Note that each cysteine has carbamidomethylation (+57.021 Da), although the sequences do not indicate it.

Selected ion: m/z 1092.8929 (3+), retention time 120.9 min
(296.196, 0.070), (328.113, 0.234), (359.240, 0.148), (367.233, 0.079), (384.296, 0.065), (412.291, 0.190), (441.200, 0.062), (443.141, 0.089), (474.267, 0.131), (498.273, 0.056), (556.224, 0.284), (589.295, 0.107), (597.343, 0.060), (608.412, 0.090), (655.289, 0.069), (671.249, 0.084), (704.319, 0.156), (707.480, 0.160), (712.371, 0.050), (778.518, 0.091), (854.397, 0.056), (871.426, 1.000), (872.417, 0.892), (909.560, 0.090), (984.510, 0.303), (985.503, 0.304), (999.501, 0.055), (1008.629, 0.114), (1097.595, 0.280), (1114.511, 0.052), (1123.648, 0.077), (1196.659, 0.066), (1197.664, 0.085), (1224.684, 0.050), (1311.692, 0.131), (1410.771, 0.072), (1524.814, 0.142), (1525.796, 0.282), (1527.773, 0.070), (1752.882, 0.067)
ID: KLGIPVVAMVDTN(deam)ADPDDIDVIIPANDDAIR [0.90]
Mods: deamidation on N13 | Precursor mass error: -0.8 ppm | Backbone bonds with an ion: 17 of 30 | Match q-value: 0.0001 | Source protein: Small ribosomal subunit protein uS2 (rpsB, Q8DS11) | Residues: 178-208 | Observed mass: 3275.657 Da | Order not fixed by the main ion series: K1-I4, P5-V6, T12-A14, P16-I19, P24-N26, A29-R31
Fragment assignments:
b(6)-NH3^2: 296.196
DPD internal: 328.113
y(3): 359.240
GIPV internal: 367.233
a(4): 384.296
b(4): 412.291
PDDI internal: 441.200
DPDD internal: 443.141
y(4): 474.267
PVVAM internal: 498.273
PDDID internal: 556.224
y(5): 589.295
PVVAMV internal: 597.343
b(6): 608.412
PDDIDV internal: 655.289
b(7): 707.480
b(8): 778.518
y(8)-NH3: 854.397
y(8): 871.426
b(9): 909.560
y(9): 984.510
b(10): 1008.629
y(10): 1097.595
b(11): 1123.648
y(11): 1196.659
y(11) isotope: 1197.664
y(12): 1311.692
b(14): 1410.771
b(15): 1525.796

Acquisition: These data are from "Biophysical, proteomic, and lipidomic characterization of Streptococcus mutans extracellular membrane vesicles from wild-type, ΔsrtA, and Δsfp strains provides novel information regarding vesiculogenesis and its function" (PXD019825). Taxonomy: Streptococcus mutans serotype C. Bligh and Dyer protein extraction, trypsin/Lys-C digestion, nanoLC on C18 with a 260 min gradient, Q Exactive HF Orbitrap, label-free, data-dependent acquisition. Conditions of this sample: material: cytoplasmic membrane; medium: Terleckyj defined medium; genotype: sfp deletion. Digestion protease: trypsin. The peptides were measured on Q Exactive HF.